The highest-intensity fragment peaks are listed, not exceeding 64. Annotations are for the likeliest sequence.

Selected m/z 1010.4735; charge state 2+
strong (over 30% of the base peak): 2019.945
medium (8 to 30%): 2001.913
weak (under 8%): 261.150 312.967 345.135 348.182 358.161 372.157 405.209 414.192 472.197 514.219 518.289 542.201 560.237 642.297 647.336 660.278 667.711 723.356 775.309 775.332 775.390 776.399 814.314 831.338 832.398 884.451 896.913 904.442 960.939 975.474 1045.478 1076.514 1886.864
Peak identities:
2019.945  parent
405.209  y(4)
518.289  y(5)
1076.514  y(10)
358.161  b(3)
660.278  b(6)
647.336  y(6)
775.390  y(7)
904.442  y(8)
960.939  y(18)^2
348.182  y(3)
975.474  y(9)
1045.478  b(10)
542.201  b(5)-17
472.197  b(4)
814.314  b(8)-17
831.338  b(8)
Suggested sequence: VEENSTNGLTAEQELGSNK
Chance of being right: 99%
Chemical formula: C81H134N24O36
Theoretical neutral mass: 2018.9393 Da
Intensity explained: 74%
Bonds covered: 13 of 18
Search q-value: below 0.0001
Species: Saccharomyces cerevisiae
Measured neutral mass: 2018.932 Da
Residues the ladder does not order: S5-T6, N7-G8, S17-K19

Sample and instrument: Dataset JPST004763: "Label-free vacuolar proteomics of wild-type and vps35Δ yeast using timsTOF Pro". The sample material stems from Saccharomyces cerevisiae. Vacuoles were isolated from wild-type and vps35 deletion Saccharomyces cerevisiae grown to stationary phase and analysed by label-free proteomics. The aim was to identify retromer cargoes that accumulate in vacuoles when the retromer subunit Vps35 is missing. Conditions of this sample: strain: BY4741; material: isolated vacuoles; genotype: vps35 deletion; time: stationary phase. The protein sample was treated with trypsin for digestion. Data acquired on timsTOF Pro.